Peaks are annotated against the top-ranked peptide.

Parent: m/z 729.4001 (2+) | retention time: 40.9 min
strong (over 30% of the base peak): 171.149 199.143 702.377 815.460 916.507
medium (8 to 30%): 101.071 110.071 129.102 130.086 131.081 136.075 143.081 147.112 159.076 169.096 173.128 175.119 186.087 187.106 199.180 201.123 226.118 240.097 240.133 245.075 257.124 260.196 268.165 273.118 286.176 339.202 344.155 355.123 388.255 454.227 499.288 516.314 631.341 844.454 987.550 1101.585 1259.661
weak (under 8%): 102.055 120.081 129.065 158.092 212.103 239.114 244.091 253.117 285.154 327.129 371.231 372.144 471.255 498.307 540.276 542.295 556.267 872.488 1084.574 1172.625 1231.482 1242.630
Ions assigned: 147.112 (y1 +K) | 260.196 (y2 +L) | 388.255 (y3 +Q) | 516.314 (y4 +Q) | 631.341 (y5 +D) | 702.377 (y6 +A) | 815.460 (y7 +L) | 916.507 (y8 +T) | 987.550 (y9 +A) | 1101.585 (y10 +N) | 1172.625 (y11 +A) | 1259.661 (y12 +S) | 199.143 (b2 +VV) | 286.176 (b3 +S) | 471.255 (b5 +AN) | 542.295 (b6 +A) | 129.102 (y1-H2O) | 130.086 (y1-NH3) | 371.231 (y3-NH3) | 499.288 (y4-NH3) | 1242.630 (y12-NH3) | 268.165 (b3-H2O) | 339.202 (b4-H2O) | 454.227 (b5-NH3) | 171.149 (a2) | 131.081 (internal SA-CO) | 158.092 (internal AN-CO) | 159.076 (internal SA) | 169.096 (internal VS-H2O) | 186.087 (internal AN) | 187.106 (internal VS) | 244.091 (internal DQ) | 257.124 (internal QQ) | 273.118 (internal SAN) | 344.155 (internal SANA) | 101.071 (immonium Q)
Assignment: VVSANATLADQQLK, firm, 99%
Mods: none
Calculated mass: 1456.7886 Da
Error: -2.0 ppm
Bonds covered: 12 of 13
From protein: LD38858p (Dmel\CG15445, Q9VRF3)
Species: Drosophila melanogaster
Precursor neutral mass: 1456.786 Da
Residues the ladder does not order: none

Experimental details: The sample derives from Drosophila melanogaster. Cleavage enzyme: trypsin. The fragmentation method was HCD, and the measurements were made on Q Exactive.